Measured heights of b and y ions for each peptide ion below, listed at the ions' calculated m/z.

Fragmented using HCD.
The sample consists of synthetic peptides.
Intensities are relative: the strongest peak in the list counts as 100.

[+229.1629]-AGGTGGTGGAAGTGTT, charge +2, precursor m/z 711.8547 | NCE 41
120.066 15 y1
221.113 14 y2
301.207 21 b1
358.229 12 b2
415.250 16 b3
516.298 27 b4
573.319 25 b5
630.341 38 b6
635.299 12 y8
692.321 5 y9
731.389 27 b7
788.410 26 b8
845.431 100 b9
916.469 65 b10
987.506 27 b11
1044.527 13 b12
1145.575 3 b13

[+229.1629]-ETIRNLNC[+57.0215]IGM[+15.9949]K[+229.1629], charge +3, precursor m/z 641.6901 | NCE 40
359.213 51 b1
365.226 34 b4^2
376.276 100 y1
422.248 21 b5^2
460.260 42 b2
478.790 9 b6^2
523.311 6 y2
535.811 32 b7^2
573.345 38 b3
580.333 23 y3
615.827 55 b8^2
672.369 25 b9^2
675.863 4 y9^2
693.417 6 y4
700.880 42 b10^2
732.405 6 y10^2
782.929 4 y11^2
956.573 9 b6
1070.616 15 b7
1230.646 8 b8
1343.730 15 b9
1400.752 8 b10

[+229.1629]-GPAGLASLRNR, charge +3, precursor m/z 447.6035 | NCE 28
175.119 33 y1
279.677 8 y4^2
287.192 16 b1
289.162 9 y2
323.193 3 y5^2
358.712 11 y6^2
443.764 6 y8^2
445.263 10 y3
455.282 11 b3
512.303 100 b4
526.824 20 b9^2
527.809 25 y10^2
583.846 50 b10^2
625.387 55 b5
645.379 7 y5
696.424 8 b6
783.456 4 b7